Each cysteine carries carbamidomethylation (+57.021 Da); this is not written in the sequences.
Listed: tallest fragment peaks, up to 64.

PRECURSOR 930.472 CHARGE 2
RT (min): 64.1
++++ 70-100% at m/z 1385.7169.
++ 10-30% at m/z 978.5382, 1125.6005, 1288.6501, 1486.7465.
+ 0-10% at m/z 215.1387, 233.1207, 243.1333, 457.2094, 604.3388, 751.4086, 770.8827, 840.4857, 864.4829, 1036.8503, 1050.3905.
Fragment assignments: 604.3388 y5, 751.4086 y6, 864.4829 y7, 978.5382 y8, 1125.6005 y9, 1288.6501 y10, 1385.7169 y11, 1486.7465 y12, 243.1333 b2, 457.2094 b4-H2O, 215.1387 a2
Plausible peptides:
1. ELMTPYFNLFQSLTR, probability 0.99
Modified residues: none
Formula: C86H130N20O24S
Share of listed intensity explained: 96%
Cleavages seen: 9 of 14
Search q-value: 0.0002
Measured neutral mass: 1858.929 Da

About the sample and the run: Organism of origin: Polytomella sp. SAG 198.80. Experimental condition: strain: SAG 198.80; material: cells; medium: HAP medium with acetate (1 gC/L); time: exponential growth phase. The digesting enzyme was trypsin. Acquisition instrument: Q Exactive HF.